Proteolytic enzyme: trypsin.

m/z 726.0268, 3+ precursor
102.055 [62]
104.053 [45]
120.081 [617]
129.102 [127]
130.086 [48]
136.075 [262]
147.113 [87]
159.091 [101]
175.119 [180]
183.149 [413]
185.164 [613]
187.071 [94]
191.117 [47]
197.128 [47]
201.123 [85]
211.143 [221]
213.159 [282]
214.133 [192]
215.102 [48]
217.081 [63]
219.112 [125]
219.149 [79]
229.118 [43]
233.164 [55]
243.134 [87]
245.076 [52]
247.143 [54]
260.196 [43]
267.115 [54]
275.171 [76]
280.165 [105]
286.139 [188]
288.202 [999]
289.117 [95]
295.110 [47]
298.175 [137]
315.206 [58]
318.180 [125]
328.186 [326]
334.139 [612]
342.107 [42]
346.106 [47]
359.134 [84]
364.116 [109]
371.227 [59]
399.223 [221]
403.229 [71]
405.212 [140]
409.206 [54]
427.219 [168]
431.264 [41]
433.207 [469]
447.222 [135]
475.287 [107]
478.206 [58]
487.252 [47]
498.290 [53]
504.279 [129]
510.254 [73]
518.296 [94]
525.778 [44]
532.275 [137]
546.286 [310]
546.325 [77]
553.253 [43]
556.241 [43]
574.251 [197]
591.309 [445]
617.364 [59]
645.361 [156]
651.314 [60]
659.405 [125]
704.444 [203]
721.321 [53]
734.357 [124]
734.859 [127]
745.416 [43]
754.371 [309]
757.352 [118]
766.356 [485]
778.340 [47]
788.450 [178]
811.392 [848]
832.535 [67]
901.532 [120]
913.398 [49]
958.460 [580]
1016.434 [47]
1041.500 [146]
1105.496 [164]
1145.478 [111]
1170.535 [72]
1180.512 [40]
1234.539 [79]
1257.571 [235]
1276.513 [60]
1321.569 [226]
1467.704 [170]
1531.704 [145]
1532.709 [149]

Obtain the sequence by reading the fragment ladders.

For the precursor at m/z 726.0268 in charge state 3+, the neutral mass is 2175.059 Da.

y series, reading in from the C-terminus, initial value water plus a proton (19.018):
y1 175.119: +156.101 = R
y2 288.202: +113.083 = L/I
y3 403.229: +115.027 = D
y4 504.279: +101.050 = T
y5 591.309: +87.030 = S
y6 754.371: +163.062 = Y
y7 811.392: +57.021 = G
y8 958.460: +147.068 = F
y9 1105.496: +147.036 = M(+15.99)
y10 1234.539: +129.043 = E
y11 1321.569: +87.030 = S
y13 1531.704: +210.135 = a gap that may be L/I + P (this step gives no order)
Remaining mass between the last y ion and MH+: 644.36 = a gap, left open

b series, N-terminal end first, starting from the mass of a proton (1.007):
b2 213.159: +212.152 = a gap that may be L/I + V (this step gives no order)
b3 328.186: +115.027 = D
b4 399.223: +71.037 = A
b5 546.286: +147.063 = F
b6 645.361: +99.075 = V

Reading, N- to C-terminus: {212.152}DAFV{210.135}SEM(ox)FGYSTDLR (unresolved stretches are given as masses). L stands for leucine or isoleucine, which have the same mass.

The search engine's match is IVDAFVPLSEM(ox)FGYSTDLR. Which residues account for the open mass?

- IV: calculated 212.152, observed 212.152
- PL: calculated 210.137, observed 210.135
Whole peptide: calculated 2175.056 Da, measured 2175.059.

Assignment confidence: 99%
Identified fragments: y2 288.202, y7 811.392, imm. F 120.081, a2 185.164, internal-DAF 334.139, y8 958.460, y13++ 766.356, internal-VDAF 433.207, y5 591.309, internal-PL-CO 183.149, b3 328.186, b5 546.286, y6 754.371, b2 213.159, imm. Y 136.075, y11-CH4SO 1257.571, y11 1321.569, b4 399.223, internal-PL 211.143, internal-PLSEM(ox) 574.251, internal-VDA 286.139, y1 175.119, y13-CH4SO 1467.704, internal-PLSE 427.219, y9 1105.496, b6 645.361, y13 iso1 1532.709, y9-CH4SO 1041.500, y13 1531.704, internal-PLS 298.175, y4 504.279, y13-CH4SO++ iso1 734.859, internal-AFV 318.180, internal-AF 219.112, y13-CH4SO++ 734.357, y13-H2O++ 757.352, internal-SEM(ox) 364.116, internal-PLS-H2O 280.165, internal-DA 187.071, a5 518.296, internal-LS 201.123, y10 1234.539, internal-FV-CO 219.149, y10-CH4SO 1170.535, y3 403.229, internal-SE 217.081, imm. E 102.055, a4 371.227, a6 617.364, internal-FV 247.143, internal-M(ox)F-CO 267.115, internal-PLSEM(ox)F 721.321, internal-VD 215.102, internal-VP 197.128, internal-M(ox)F 295.110, y4-NH3 487.252, internal-SEM(ox)-H2O 346.106, internal-AF-CO 191.117, imm. M 104.053, internal-DL 229.118, y9++ 553.253